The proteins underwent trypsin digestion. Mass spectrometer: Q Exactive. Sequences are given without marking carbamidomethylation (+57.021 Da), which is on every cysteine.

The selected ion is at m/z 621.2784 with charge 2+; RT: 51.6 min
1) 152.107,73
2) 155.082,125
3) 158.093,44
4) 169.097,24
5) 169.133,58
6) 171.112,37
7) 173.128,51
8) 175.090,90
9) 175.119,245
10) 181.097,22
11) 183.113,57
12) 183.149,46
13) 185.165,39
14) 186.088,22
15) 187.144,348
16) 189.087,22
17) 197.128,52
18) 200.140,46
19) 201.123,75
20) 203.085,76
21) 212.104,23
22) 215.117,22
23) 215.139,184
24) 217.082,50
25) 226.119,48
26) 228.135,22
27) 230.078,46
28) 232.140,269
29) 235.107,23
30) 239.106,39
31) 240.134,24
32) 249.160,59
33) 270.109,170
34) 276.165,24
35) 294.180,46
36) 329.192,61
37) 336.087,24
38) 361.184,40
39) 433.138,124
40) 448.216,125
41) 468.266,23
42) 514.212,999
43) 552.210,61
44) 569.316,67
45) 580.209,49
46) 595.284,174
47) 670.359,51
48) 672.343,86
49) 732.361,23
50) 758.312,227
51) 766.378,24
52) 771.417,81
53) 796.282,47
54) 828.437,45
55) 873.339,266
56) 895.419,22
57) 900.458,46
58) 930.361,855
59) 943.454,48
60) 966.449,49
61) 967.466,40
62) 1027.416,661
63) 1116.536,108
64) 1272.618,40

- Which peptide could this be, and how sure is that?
  LTPGDM[+31.9898]FSEGR 0.90

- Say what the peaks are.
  {"y1": 175.119, "y2": 232.140, "y3": 361.184, "y4": 448.216, "y5": 595.284, "y6": 758.312, "y7": 873.339, "y8": 930.361, "y9": 1027.416, "y9++": 514.212, "b2": 215.139, "y1-NH3": 158.093, "y2-NH3": 215.117, "b2-H2O": 197.128, "b3-H2O": 294.180, "a2": 187.144, "int. PG": 155.082, "int. SE-CO": 189.087, "int. SE": 217.082, "int. FS": 235.107, "int. PGD": 270.109, "int. GDM[+31.9898]": 336.087, "int. PGDM[+31.9898]": 433.138, "int. PGDM[+31.9898]F": 580.209}

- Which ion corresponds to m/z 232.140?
  m/z 232.140 = y2; the last 2 residues (GR), charge 1+.

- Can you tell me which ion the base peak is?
  m/z 514.212 is identified as y9++, representing the last 9 residues (PGDMFSEGR), charge 2+.